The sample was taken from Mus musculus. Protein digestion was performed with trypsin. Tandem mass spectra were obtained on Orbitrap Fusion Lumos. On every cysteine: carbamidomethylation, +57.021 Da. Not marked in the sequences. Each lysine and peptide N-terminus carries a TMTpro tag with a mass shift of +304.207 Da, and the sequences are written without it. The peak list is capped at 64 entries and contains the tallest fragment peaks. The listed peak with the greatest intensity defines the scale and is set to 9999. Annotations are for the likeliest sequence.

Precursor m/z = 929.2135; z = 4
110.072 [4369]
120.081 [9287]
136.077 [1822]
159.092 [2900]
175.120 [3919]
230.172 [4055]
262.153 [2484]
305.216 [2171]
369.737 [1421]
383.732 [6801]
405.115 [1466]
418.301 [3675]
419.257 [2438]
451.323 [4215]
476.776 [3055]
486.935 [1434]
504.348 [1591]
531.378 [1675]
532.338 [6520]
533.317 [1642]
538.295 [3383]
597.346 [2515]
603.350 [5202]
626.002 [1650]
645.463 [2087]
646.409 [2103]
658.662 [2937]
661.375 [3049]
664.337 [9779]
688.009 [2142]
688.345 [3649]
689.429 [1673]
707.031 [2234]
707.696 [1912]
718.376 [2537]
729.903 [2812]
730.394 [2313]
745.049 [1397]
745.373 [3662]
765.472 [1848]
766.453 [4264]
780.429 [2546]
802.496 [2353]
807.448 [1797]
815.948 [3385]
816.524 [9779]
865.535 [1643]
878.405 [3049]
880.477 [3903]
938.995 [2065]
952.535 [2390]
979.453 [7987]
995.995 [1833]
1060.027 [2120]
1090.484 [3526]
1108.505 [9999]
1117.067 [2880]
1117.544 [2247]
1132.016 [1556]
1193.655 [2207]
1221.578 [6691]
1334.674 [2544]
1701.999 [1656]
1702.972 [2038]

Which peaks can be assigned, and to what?
110.072 [immonium H] | 120.081 [immonium F] | 159.092 [immonium W] | 175.120 [y1] | 262.153 [y2] | 305.216 [whole tag] | 383.732 [b4++] | 419.257 [b1] | 476.776 [b5++] | 486.935 [b9+++] | 504.348 [a2] | 532.338 [b2] | 533.317 [b6++] | 597.346 [b7++] | 603.350 [y5] | 626.002 [b13+++] | 661.375 [b8++] | 664.337 [b14+++] | 688.009 [b15+++] | 688.345 [b15+++ M+1] | 707.031 [b16+++] | 718.376 [y6] | 729.903 [b9++] | 745.049 [b17+++] | 766.453 [b4] | 780.429 [b10++] | 807.448 [b11-NH3++] | 815.948 [b11++] | 878.405 [y7] | 952.535 [b5] | 979.453 [y8] | 995.995 [b14++] | 1060.027 [b16++] | 1090.484 [y9-H2O] | 1108.505 [y9] | 1117.067 [b17++] | 1193.655 [b7] | 1221.578 [y10] | 1334.674 [y11]

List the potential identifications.
NLPHWIQQHTAMNDAGNFLIETCDEIVSR, very strong, 99%